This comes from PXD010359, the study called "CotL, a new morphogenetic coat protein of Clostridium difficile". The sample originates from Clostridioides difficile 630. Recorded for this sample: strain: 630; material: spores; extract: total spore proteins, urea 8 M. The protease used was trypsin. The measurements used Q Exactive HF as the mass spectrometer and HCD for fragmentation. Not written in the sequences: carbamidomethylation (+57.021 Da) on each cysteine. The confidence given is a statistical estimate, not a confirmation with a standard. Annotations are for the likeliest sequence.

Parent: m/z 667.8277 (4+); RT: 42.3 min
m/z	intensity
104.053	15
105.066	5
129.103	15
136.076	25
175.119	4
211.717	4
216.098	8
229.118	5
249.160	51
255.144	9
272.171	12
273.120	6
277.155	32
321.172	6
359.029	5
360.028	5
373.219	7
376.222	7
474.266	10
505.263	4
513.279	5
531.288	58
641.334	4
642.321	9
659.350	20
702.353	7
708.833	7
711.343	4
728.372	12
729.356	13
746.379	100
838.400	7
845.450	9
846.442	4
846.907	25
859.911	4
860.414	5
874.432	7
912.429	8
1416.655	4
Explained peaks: y(1) +R at 175.119, y(2) +P at 272.171, y(3) +T at 373.219, y(4) +T at 474.266, y(5) +G at 531.288, y(6) +Q at 659.350, y(7) +S at 746.379, y(8) +V at 845.450, b(2) +YI at 277.155, b(3) +V at 376.222, b(4) +E at 505.263, b(15)++ at 846.907, b(16)++ +M at 912.429, y(2)-NH3 at 255.144, y(5)-H2O at 513.279, y(6)-H2O at 641.334, y(6)-NH3 at 642.321, y(6)-H2O++ at 321.172, y(7)-H2O at 728.372, y(7)-NH3 at 729.356, b(15)-NH3++ at 838.400, a(2) at 249.160, int. SQ at 216.098, int. VE at 229.118, int. TGN at 273.120, Imm-M at 104.053, Imm-Y at 136.076
ID: YIVEKDNKSDDLTGNMVSQGTTPR
Match confidence: 99%
Mods: none | Formula: C111H182N32O42S | Theoretical neutral mass: 2667.2810 Da | Mass error: +0.3 ppm | Bonds covered: 12 of 23 | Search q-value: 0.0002 | Protein match: Coenzyme F420:L-glutamate ligase-like domain-containing protein (CD630_19530, Q187R2) | Position in protein: 341-364 | Protein's organism: Clostridioides difficile | Residues whose order the peaks leave open: Y1-I2, K5-N15